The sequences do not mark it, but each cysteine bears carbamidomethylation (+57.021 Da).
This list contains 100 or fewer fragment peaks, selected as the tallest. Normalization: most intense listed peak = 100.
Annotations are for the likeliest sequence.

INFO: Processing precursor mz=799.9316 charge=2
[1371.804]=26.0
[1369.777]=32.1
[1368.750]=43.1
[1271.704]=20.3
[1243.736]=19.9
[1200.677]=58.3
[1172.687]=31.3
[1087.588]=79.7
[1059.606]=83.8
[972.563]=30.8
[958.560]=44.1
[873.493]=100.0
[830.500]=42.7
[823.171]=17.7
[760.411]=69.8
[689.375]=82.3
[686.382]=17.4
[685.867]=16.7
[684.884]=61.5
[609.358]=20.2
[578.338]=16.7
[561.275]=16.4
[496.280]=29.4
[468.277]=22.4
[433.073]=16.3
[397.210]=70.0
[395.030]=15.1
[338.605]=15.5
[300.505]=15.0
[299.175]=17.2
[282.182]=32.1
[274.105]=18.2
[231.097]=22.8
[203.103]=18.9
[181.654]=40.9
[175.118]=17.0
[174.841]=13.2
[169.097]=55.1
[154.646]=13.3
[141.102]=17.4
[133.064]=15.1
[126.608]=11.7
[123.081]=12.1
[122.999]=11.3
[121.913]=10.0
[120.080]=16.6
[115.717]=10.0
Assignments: 141.102 = internal PA-CO, 169.097 = internal PA, 175.118 = y1, 203.103 = a2, 231.097 = b2, 282.182 = internal PAL, 397.210 = internal PALD, 609.358 = internal PALDVL, 684.884 = y13^2, 689.375 = y6, 760.411 = y7, 873.493 = y8, 972.563 = y9, 1087.588 = y10, 1200.677 = y11, 1271.704 = y12, 1368.750 = y13
Call: TEPALDVLAGWLASR
Match confidence: 99%
Competing matches: none
Mods: none | Formula: C72H115N19O22 | Monoisotopic mass: 1597.8464 Da | Precursor mass error: +1.4 ppm | Matched intensity: 54% | Observed mass: 1597.849 Da | Order taken from the database: T1-E2, G10-S14
Likely co-fragmented peptide: DGTITGLAVEAGAAITQGTVLAEIK (3+), giving 274.105 = b3, 830.500 = y8, 958.560 = y9, 1059.606 = y10, 1172.687 = y11

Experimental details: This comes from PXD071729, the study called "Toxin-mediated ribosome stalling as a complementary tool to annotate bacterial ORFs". Sample origin: Mycobacterium tuberculosis H37Rv. Enzymatic digestion was performed using trypsin. Source instrument: Orbitrap Eclipse.